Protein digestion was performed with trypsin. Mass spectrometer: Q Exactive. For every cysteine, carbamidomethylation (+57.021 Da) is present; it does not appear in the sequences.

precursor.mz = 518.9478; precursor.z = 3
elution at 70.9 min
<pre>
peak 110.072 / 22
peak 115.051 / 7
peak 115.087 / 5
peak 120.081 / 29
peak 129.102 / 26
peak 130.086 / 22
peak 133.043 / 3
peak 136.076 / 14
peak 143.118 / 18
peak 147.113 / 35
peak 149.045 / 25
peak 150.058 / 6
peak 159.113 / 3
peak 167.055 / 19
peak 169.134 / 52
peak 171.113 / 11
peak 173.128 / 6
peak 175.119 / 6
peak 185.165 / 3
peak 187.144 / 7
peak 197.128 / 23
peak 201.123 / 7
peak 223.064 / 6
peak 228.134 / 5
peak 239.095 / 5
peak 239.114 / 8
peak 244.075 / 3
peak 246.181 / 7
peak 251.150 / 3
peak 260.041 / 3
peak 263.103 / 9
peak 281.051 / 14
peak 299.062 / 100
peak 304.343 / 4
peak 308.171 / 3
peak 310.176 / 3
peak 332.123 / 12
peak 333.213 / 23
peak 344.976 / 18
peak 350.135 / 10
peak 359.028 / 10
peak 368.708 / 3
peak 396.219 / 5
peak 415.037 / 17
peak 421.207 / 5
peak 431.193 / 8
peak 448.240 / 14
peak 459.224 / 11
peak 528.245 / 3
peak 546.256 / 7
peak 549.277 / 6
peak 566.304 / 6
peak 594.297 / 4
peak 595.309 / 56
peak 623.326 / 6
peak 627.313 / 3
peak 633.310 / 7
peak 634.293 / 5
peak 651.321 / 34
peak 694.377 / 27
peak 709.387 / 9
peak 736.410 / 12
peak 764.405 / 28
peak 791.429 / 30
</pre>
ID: GGQTHLGLPVFDSVK
Chance of being right: 0.99
Modifications: none | Chemical formula: C70H111N19O21 | Precursor error: +0.9 ppm | Matched intensity: 50% | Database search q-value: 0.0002 | Observed mass: 1553.822 Da | Order not shown by the fragments: Q3-L6
Marked peaks: 147.11: y1 | 246.18: y2 | 333.21: y3 | 448.24: y4 | 595.31: y5 | 694.38: y6 | 791.43: y7 | 396.22: y7²⁺ | 115.05: b2 | 594.30: b6 | 651.32: b7 | 764.41: b8 | 129.10: y1-H2O | 130.09: y1-NH3 | 633.31: b7-H2O | 634.29: b7-NH3 | 566.30: a6 | 623.33: a7 | 736.41: a8 | 308.17: internal HLG | 332.12: internal FDS-H2O | 350.14: internal FDS | 459.22: internal PVFD | 546.26: internal PVFDS | 110.07: imm. H | 120.08: imm. F